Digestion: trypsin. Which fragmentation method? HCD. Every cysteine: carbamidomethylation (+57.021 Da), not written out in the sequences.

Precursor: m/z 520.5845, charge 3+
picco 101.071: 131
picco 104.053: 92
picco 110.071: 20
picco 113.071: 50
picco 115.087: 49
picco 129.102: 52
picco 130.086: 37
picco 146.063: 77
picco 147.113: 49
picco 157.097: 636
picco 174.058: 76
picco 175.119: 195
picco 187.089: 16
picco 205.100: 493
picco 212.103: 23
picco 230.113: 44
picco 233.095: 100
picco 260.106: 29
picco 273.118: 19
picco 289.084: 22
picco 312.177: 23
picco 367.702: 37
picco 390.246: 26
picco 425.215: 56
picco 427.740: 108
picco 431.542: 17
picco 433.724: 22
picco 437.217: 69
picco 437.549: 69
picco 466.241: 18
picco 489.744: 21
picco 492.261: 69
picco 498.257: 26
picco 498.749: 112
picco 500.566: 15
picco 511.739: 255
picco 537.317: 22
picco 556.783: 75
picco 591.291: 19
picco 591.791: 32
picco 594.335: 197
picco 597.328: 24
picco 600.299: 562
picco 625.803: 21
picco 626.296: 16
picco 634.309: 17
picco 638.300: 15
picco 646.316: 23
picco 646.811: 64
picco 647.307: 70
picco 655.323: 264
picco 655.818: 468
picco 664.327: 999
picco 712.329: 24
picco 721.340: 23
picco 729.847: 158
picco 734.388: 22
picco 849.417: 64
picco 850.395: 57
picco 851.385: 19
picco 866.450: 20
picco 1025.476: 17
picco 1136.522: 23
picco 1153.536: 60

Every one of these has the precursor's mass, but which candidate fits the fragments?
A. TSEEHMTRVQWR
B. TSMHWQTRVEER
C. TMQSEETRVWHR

Option C: TMQSEETRVWHR.

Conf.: 0.99
Explained peaks:
  175.119 y(1)
  312.177 y(2)
  498.257 y(3)
  597.328 y(4)
  427.740 y(6)²⁺
  492.261 y(7)²⁺
  556.783 y(8)²⁺
  600.299 y(9)²⁺
  664.327 y(10)²⁺
  729.847 y(11)²⁺
  233.095 b(2)
  591.291 y(9)-H2O²⁺
  591.791 y(9)-NH3²⁺
  655.323 y(10)-H2O²⁺
  655.818 y(10)-NH3²⁺
  721.340 y(11)-NH3²⁺
  205.100 a(2)
  260.106 MQ internal
  101.071 Q immonium
  104.053 M immonium
  110.071 H immonium